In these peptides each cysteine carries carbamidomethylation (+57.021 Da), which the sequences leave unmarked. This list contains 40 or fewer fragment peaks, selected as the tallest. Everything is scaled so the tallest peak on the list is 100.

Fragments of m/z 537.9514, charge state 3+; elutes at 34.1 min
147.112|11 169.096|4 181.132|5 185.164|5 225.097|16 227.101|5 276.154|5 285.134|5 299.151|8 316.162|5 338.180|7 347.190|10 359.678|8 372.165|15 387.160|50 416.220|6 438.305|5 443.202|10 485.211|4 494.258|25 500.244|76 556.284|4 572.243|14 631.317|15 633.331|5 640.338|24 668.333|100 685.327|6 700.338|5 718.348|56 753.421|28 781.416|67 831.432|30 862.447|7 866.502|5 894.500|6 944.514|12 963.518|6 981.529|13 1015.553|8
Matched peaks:
147.112  y1+
169.096  PA internal
225.097  SH internal
276.154  y2+
285.134  HF internal
299.151  b5++
316.162  y5++
338.180  ISH internal
347.190  y3+
359.678  y6++
372.165  SHF internal
387.160  b3+
416.220  y7++
443.202  SHFA internal
485.211  HFAE internal
494.258  y4+
500.244  b4+
631.317  y5+
633.331  b11++
640.338  a6+
668.333  b6+
700.338  y6-H2O+
718.348  y6+
753.421  a7+
781.416  b7+
831.432  y7+
866.502  a8+
894.500  b8+
944.514  y8+
963.518  b9-H2O+
981.529  b9+
1015.553  y9+
Best candidate: RDDIPALISHFAEK
Reliability: 0.99
PTMs: none
Monoisotopic mass: 1610.8417 Da
Explained intensity: 93%
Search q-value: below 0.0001
From protein: Two component, sigma54 specific, transcriptional regulator, Fis family (Fjoh_5047, A5F9S0)
Residues: 316-329
Observed mass: 1610.832 Da
Stretches of unproven order: R1-D3

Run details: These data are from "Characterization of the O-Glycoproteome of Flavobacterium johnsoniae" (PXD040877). Taxonomy: Flavobacterium johnsoniae UW101. The sample: strain: UW101; material: soluble fraction; extract: SDS-PAGE gel bands, trypsin digest. Digestion was done with trypsin. Instrument for these spectra: Orbitrap Fusion Lumos.